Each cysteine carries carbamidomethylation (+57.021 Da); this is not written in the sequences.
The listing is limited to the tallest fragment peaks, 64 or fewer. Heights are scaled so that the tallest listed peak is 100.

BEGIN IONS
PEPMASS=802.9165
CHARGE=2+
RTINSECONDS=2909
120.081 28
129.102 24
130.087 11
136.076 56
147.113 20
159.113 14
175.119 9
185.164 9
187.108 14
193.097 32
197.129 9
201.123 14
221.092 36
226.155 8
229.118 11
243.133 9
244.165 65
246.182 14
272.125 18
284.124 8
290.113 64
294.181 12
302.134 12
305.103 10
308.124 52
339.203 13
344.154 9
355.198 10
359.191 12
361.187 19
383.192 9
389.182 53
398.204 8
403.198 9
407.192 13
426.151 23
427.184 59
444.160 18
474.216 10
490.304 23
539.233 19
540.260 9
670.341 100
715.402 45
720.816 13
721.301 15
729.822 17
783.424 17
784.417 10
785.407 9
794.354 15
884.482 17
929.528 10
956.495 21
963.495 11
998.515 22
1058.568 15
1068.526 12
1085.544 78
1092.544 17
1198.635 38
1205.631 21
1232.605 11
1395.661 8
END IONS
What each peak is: 129.102 y(1)-H2O, 130.087 y(1)-NH3, 136.076 imm. Y, 147.113 y(1), 159.113 internal SV-CO, 187.108 internal SV, 193.097 a(2), 197.129 internal PV, 201.123 internal LS, 221.092 b(2), 226.155 y(2)-H2O, 244.165 y(2), 290.113 b(3)-H2O, 308.124 b(3), 359.191 y(3), 389.182 b(4)-H2O, 407.192 b(4), 427.184 internal PVDD, 474.216 y(4), 670.341 y(6), 783.424 y(7), 998.515 y(9), 1068.526 y(10)-NH3, 1085.544 y(10), 1198.635 y(11)
Leading candidate: GYSVLSNTLPVDDPK 0.90
Cleavages seen: 11 of 14
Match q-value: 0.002
Observed mass: 1603.818 Da
Order taken from the database: G1-Y2, N7-T8, P10-V11
Probably mixed in: VGDFNESTYYFEGNTGHPVFK [z=3] - 272.125 b(3), 294.181 y(2), 490.304 y(4), 956.495 y(9), 1232.605 y(11), 1395.661 y(12)

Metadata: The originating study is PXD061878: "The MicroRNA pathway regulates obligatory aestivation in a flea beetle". Organism of origin: Psylliodes chrysocephalus. The sample: material: whole body, adult females (pool of 4). Peptides were produced with trypsin as the protease. Spectra were acquired by HCD fragmentation; the instrument was Q Exactive.